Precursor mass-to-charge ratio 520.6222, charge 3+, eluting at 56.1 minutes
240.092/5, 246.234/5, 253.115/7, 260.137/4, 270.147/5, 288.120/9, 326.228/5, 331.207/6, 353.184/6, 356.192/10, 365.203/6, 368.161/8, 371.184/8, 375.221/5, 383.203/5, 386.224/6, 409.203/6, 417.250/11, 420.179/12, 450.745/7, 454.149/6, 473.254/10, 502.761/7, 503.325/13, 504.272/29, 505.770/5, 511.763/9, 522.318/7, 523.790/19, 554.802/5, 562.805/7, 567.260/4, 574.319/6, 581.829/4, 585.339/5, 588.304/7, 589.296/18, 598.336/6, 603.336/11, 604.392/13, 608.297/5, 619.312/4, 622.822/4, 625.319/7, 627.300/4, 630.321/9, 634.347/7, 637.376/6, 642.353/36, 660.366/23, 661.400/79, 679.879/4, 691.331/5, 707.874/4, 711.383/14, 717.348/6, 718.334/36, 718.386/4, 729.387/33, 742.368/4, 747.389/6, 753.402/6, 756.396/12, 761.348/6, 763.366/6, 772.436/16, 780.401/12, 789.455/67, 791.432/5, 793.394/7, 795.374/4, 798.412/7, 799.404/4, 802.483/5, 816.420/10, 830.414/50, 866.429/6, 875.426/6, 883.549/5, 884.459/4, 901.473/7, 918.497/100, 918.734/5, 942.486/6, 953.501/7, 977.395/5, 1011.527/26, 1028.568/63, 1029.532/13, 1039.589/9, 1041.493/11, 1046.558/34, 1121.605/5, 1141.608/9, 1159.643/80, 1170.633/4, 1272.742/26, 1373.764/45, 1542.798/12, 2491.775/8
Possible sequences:
1) WTLLQEQGTKTVR (firm)
Chemical formula: C69H114N20O21
Precursor error: -1.3 ppm
Cleavages seen: 8 of 12
Observed mass: 1558.845 Da
Explained peaks:
918.497  y8
1159.643  y10
661.400  y6
789.455  y7
1028.568  y9-18
1373.764  y12
642.353  b5
1046.558  y9
1272.742  y11
523.790  y9^2
772.436  y7-17
1029.532  y9-17
503.325  y4
901.473  y8-17
450.745  y8-18^2
386.224  y7-18^2
753.402  b6-18
331.207  y6^2
383.203  b3-18
260.137  a2

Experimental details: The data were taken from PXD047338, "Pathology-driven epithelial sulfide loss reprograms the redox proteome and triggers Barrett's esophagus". The sample was prepared from Homo sapiens. Conditions of this sample: material: esophageal biopsy. Proteins were proteolysed with trypsin. Data were collected on timsTOF Pro 2.